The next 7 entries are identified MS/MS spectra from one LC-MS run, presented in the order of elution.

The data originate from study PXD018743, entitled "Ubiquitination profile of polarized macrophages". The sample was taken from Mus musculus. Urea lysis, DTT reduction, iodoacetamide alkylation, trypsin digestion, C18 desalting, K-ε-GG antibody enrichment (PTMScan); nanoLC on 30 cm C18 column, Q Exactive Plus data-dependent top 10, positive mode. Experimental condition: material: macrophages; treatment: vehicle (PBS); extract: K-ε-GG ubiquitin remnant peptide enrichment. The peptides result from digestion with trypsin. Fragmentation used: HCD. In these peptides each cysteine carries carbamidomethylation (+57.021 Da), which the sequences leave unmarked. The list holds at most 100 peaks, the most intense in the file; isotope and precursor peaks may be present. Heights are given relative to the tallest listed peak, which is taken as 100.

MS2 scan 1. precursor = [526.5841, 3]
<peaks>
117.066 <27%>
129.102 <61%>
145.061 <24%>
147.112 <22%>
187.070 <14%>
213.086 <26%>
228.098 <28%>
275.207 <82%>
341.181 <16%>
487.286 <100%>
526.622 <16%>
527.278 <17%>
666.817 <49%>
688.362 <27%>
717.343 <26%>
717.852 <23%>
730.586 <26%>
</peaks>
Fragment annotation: a2 = 117.066, y1-H2O = 129.102, b2 = 145.061, y1 = 147.112, internal EG = 187.070, internal PD = 213.086, b3-H2O = 228.098, y2 = 275.207, internal PDK = 341.181, y4 = 487.286, y11++ = 666.817, y6 = 688.362, y12++ = 717.343
Proposed peptides:
- GSTSK(gg)EGESNPDKK - 90%

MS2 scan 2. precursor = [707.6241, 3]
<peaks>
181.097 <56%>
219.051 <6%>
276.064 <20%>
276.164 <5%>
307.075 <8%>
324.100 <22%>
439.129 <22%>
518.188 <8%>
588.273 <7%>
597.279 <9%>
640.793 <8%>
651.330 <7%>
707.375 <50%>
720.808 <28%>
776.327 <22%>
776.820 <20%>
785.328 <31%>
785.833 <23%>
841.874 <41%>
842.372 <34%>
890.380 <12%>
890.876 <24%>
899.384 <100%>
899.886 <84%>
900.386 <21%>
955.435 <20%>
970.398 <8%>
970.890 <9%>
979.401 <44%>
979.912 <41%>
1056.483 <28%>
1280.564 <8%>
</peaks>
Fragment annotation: internal CD = 276.064, y2 = 276.164, b2 = 324.100, b3 = 439.129, internal CDLE = 518.188, y8-H2O++ = 588.273, y8++ = 597.279, y9++ = 640.793, y10++ = 720.808, y11-H2O++ = 776.327, y11++ = 785.328, y11++ M+1 = 785.833, y12++ = 841.874, y12++ M+1 = 842.372, y13-H2O++ = 890.380, y13-NH3++ = 890.876, y13++ = 899.384, y13++ M+1 = 899.886, y13++ M+2 = 900.386, y6 = 955.435, y14-H2O++ = 970.398, y14++ = 979.401, y7 = 1056.483, y9 = 1280.564
Proposed peptides:
- YCDLECSHTCNYK(gg)TR - 99%

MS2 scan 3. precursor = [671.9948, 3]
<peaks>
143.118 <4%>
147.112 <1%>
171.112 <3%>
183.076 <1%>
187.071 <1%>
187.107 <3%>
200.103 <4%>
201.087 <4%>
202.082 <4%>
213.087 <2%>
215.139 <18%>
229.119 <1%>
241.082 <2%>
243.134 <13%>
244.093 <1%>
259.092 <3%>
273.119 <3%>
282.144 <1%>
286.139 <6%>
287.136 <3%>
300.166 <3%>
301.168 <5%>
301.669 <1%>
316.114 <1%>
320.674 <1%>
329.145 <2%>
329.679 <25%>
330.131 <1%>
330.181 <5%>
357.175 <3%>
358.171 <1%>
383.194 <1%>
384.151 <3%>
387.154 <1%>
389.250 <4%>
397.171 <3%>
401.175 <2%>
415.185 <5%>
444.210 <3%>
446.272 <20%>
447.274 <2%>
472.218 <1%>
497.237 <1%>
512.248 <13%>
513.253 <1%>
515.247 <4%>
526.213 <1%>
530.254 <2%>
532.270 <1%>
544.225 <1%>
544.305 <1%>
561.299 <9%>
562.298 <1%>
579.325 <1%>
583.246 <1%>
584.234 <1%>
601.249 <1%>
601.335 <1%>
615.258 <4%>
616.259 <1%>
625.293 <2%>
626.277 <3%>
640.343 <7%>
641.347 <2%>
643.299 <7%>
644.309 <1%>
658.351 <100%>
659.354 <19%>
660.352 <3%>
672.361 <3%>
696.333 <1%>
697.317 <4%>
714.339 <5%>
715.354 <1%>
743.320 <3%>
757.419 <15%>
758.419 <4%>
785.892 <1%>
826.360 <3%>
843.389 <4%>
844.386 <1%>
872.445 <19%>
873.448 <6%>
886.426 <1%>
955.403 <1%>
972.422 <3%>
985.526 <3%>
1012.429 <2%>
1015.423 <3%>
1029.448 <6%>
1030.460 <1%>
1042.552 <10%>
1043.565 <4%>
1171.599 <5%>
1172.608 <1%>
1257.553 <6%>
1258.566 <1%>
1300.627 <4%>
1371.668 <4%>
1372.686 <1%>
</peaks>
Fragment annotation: internal GL-CO = 143.118, y1 = 147.112, internal GL = 171.112, internal AE-H2O = 183.076, internal EG = 187.071, internal AQ = 200.103, internal AE = 201.087, internal NS = 202.082, internal PD = 213.087, a2 = 215.139, internal LD = 229.119, internal EE-H2O = 241.082, b2 = 243.134, internal EN = 244.093, internal EE = 259.092, internal NSA = 273.119, internal GLD = 286.139, internal SAQ = 287.136, internal GK(gg) = 300.166, internal EEG = 316.114, y5-H2O++ = 320.674, internal QAE = 329.145, y5++ = 329.679, internal AEE = 330.131, y5++ M+1 = 330.181, b3 = 357.175, internal SAQA = 358.171, y2 = 389.250, internal NSAQ = 401.175, internal EGLD = 415.185, b4 = 444.210, y3 = 446.272, y3 M+1 = 447.274, b5-H2O = 497.237, internal PDGK(gg) = 512.248, internal PDGK(gg) M+1 = 513.253, b5 = 515.247, y4 = 561.299, y4 M+1 = 562.298, b6-H2O = 625.293, b6-NH3 = 626.277, y5-H2O = 640.343, y5-H2O M+1 = 641.347, b6 = 643.299, y5 = 658.351, y5 M+1 = 659.354, y5 M+2 = 660.352, b7-H2O = 696.333, b7-NH3 = 697.317, b7 = 714.339, y6 = 757.419, y6 M+1 = 758.419, y14++ = 785.892, b8-NH3 = 826.360, b8 = 843.389, b8 M+1 = 844.386, y7 = 872.445, y7 M+1 = 873.448, y16++ = 886.426, b9-NH3 = 955.403, b9 = 972.422, y8 = 985.526, b10-NH3 = 1012.429, b10 = 1029.448, b10 M+1 = 1030.460, y9 = 1042.552, y10 = 1171.599, y10 M+1 = 1172.608, b12 = 1257.553, b12 M+1 = 1258.566, y11 = 1300.627, y12 = 1371.668
Proposed peptides:
- LENSAQAEEGLDVPDGK(gg)K - 99%

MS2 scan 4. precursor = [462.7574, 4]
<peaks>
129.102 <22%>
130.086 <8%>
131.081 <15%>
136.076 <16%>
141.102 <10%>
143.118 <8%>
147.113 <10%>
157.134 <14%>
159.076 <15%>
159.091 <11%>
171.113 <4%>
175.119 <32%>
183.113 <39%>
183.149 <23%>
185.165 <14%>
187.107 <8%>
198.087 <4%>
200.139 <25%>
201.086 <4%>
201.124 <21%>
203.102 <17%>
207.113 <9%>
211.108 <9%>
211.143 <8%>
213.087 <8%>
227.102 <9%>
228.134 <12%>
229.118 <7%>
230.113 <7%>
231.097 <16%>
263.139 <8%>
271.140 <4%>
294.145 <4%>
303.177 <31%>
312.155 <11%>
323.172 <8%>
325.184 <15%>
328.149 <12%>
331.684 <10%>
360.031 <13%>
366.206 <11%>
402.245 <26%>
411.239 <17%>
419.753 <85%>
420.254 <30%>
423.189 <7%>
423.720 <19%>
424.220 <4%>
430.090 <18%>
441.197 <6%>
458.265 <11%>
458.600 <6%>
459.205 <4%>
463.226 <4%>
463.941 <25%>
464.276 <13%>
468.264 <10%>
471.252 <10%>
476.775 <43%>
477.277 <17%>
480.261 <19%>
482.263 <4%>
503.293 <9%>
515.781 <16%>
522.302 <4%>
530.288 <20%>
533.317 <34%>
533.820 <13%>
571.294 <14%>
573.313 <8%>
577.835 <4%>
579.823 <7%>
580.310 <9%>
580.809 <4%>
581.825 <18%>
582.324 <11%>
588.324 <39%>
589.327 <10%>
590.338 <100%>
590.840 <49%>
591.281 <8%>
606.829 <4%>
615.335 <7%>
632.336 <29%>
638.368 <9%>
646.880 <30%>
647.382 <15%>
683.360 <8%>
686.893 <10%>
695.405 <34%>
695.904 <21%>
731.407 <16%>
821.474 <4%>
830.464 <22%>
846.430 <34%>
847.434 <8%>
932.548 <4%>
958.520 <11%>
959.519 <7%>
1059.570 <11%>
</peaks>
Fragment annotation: y1 = 175.119, a2 = 201.124, b2-H2O = 211.108, b2 = 229.118, b3-H2O = 312.155, internal PLN = 325.184, internal TEP = 328.149, y6++ = 419.753, y6++ M+1 = 420.254, b4-H2O = 441.197, b4 = 459.205, y7-NH3++ = 468.264, y7++ = 476.775, y7++ M+1 = 477.277, y8++ = 533.317, y8++ M+1 = 533.820, y9-NH3++ = 581.825, y9-NH3++ M+1 = 582.324, y9++ = 590.338, y9++ M+1 = 590.840, y10-NH3++ = 638.368, y10++ = 646.880, y10++ M+1 = 647.382, y11-NH3++ = 686.893, y11++ = 695.405, y11++ M+1 = 695.904, y6-NH3 = 821.474
Proposed peptides:
- EVTEPLNLNPAK(gg)RPR - 99%

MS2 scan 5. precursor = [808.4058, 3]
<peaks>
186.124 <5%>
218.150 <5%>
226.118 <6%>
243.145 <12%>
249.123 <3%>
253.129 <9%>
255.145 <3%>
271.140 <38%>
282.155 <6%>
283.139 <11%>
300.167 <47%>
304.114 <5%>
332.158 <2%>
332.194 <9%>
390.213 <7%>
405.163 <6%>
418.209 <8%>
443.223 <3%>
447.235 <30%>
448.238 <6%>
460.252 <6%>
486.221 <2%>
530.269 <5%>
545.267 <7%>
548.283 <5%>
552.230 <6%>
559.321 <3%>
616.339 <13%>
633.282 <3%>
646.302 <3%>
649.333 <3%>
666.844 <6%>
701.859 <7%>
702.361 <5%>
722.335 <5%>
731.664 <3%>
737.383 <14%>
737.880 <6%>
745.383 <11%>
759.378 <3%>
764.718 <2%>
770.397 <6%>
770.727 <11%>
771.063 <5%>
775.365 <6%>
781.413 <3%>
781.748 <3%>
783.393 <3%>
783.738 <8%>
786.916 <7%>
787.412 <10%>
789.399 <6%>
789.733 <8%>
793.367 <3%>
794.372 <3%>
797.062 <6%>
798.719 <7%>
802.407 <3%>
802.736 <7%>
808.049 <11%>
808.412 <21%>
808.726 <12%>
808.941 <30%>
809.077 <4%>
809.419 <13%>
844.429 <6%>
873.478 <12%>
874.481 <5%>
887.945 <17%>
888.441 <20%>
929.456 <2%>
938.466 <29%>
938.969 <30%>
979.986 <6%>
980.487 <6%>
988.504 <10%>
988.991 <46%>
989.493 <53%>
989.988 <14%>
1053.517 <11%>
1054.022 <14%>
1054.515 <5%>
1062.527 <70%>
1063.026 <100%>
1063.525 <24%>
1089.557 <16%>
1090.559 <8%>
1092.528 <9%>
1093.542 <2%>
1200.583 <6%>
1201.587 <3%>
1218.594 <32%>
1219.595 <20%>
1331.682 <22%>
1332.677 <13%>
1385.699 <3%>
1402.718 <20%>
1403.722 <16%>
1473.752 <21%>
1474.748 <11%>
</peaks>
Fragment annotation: y2 = 218.150, internal FT = 249.123, b2-H2O = 282.155, b2-NH3 = 283.139, b2 = 300.167, internal TSD = 304.114, y3 = 332.194, internal K(gg)F = 390.213, internal TTSD = 405.163, y4-NH3 = 443.223, b3 = 447.235, b3 M+1 = 448.238, y4 = 460.252, b4-H2O = 530.269, b4 = 548.283, y5 = 559.321, y6 = 616.339, b5 = 649.333, y13++ = 701.859, y13++ M+1 = 702.361, y14++ = 737.383, y14++ M+1 = 737.880, y7 = 745.383, y15++ = 786.916, y15++ M+1 = 787.412, y21+++ = 789.399, y21+++ M+1 = 789.733, prec-H2O+++ = 802.407, prec-NH3+++ = 802.736, prec+++ = 808.412, y16++ = 844.429, y8 = 873.478, y8 M+1 = 874.481, y17++ = 887.945, y17++ M+1 = 888.441, y18-H2O++ = 929.456, y18++ = 938.466, y18++ M+1 = 938.969, y19-H2O++ = 979.986, y19-H2O++ M+1 = 980.487, y9 = 988.504, y19++ = 988.991, y19++ M+1 = 989.493, y19++ M+2 = 989.988, y20-H2O++ = 1053.517, y20-H2O++ M+1 = 1054.022, y20++ = 1062.527, y20++ M+1 = 1063.026, y20++ M+2 = 1063.525, y10 = 1089.557, y10 M+1 = 1090.559, b10 = 1092.528, y11-H2O = 1200.583, y11-H2O M+1 = 1201.587, y11 = 1218.594, y11 M+1 = 1219.595, y12 = 1331.682, y12 M+1 = 1332.677, y13-NH3 = 1385.699, y13 = 1402.718, y13 M+1 = 1403.722, y14 = 1473.752, y14 M+1 = 1474.748
Proposed peptides:
- GK(gg)FTTSDVAAIETDKEGVQNAK - 99%

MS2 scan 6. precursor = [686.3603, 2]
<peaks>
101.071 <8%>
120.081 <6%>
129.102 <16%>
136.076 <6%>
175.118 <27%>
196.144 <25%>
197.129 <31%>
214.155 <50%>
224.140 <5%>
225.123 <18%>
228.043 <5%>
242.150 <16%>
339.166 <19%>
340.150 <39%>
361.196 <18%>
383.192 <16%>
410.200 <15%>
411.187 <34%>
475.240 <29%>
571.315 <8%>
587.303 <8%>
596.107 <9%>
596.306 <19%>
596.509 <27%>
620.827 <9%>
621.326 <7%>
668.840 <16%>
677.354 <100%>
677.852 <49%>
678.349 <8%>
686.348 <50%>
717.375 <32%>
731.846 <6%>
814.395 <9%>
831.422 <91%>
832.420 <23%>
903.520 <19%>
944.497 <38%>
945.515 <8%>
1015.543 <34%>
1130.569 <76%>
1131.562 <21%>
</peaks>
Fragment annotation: a1 = 101.071, y1 = 175.118, a2 = 214.155, b2-H2O = 224.140, b2-NH3 = 225.123, b2 = 242.150, b3-H2O = 339.166, b3-NH3 = 340.150, y2 = 361.196, b4-H2O = 410.200, b4-NH3 = 411.187, y3 = 475.240, prec-H2O++ = 677.354, prec-H2O++ M+1 = 677.852, prec-H2O++ M+2 = 678.349, y4 = 717.375, y5-NH3 = 814.395, y5 = 831.422, y5 M+1 = 832.420, y6 = 944.497, y7 = 1015.543, y8 = 1130.569, y8 M+1 = 1131.562
Proposed peptides:
- QLDALNK(gg)NWR - 99%

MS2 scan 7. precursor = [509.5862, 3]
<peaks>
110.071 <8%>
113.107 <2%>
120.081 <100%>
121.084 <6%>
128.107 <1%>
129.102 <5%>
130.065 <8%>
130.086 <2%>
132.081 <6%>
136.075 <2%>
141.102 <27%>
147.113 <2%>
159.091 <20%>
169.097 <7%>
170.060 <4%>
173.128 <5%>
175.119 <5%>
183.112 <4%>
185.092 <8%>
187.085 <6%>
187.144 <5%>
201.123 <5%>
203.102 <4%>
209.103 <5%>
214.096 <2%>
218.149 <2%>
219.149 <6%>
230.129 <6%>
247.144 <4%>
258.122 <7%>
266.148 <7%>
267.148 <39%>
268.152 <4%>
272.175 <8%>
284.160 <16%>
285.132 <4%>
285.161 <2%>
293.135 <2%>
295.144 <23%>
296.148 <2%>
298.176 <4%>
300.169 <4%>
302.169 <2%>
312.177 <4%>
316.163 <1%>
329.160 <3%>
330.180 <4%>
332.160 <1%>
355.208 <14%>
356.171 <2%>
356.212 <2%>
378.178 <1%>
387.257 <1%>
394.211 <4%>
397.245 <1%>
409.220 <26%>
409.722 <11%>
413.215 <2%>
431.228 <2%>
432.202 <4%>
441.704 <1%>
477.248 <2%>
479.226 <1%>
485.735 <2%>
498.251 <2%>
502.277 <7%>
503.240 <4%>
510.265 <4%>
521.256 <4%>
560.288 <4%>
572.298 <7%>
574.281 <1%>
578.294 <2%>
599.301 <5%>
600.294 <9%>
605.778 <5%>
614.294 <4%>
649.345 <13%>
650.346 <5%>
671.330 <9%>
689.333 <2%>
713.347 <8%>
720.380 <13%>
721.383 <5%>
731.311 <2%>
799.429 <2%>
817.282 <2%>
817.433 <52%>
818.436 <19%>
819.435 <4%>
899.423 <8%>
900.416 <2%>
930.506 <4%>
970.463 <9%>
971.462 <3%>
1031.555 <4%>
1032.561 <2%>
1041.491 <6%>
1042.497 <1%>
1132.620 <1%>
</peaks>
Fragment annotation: Imm-H = 110.071, Imm-W = 159.091, y1 = 175.119, a2 = 272.175, b2 = 300.169, y2 = 312.177, y6-NH3++ = 441.704, y7++ = 485.735, y3 = 498.251, y8++ = 521.256, y4 = 599.301, y9-NH3++ = 605.778, y9++ = 614.294, y5 = 713.347, y6 = 899.423, y7 = 970.463, y7 M+1 = 971.462, y8 = 1041.491, y8 M+1 = 1042.497
Proposed peptides:
- LWWAAWNTWHR - 98%
Another precursor seems to contribute: FFVTTLPAFFHAK [z=3] - y1 = 147.113, y2 = 218.149, b2 = 295.144, y3 = 355.208, b3 = 394.211, y4 = 502.277, y5 = 649.345, y6 = 720.380, y7 = 817.433